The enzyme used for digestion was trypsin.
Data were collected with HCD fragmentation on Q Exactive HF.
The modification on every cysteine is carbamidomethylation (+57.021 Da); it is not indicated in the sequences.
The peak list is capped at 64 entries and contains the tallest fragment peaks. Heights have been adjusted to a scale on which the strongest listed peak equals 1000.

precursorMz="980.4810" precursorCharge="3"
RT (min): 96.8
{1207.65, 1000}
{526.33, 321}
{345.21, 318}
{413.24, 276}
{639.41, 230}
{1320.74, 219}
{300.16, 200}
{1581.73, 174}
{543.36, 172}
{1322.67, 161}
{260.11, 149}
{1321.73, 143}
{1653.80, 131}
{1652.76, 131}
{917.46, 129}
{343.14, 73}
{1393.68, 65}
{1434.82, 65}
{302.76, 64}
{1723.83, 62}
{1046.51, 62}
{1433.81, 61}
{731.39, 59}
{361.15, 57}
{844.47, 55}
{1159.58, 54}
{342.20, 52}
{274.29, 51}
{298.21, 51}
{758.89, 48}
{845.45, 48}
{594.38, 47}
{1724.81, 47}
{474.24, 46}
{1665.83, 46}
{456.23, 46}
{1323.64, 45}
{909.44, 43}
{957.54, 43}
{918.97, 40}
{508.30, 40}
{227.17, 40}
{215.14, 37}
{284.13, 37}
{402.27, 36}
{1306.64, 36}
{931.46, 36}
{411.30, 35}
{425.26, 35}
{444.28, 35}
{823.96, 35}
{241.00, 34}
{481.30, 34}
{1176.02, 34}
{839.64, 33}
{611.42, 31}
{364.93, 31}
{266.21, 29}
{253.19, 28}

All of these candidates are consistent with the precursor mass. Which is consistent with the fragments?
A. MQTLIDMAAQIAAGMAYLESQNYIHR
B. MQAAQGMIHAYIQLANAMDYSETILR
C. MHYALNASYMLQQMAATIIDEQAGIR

A, MQTLIDMAAQIAAGMAYLESQNYIHR. Matched b and y ion counts: 13 for A, 1 for B and 1 for C.

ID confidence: 99%
Matched peaks: 425.26 y3; 917.46 y7; 1046.51 y8; 1159.58 y9; 1322.67 y10; 1393.68 y11; 1581.73 y13; 1652.76 y14; 1723.83 y15; 918.97 y16^2; 260.11 b2; 361.15 b3; 474.24 b4; 343.14 b3-18; 456.23 b4-18; 342.20 internal LID
Apparently also in the isolation window: DIALLLLPFFSADGIVVR, charge 2, m/z 980.07; its peaks: 300.16 b3; 413.24 b4; 526.33 b5; 543.36 y5; 639.41 b6; 1207.65 y11; 1433.81 y13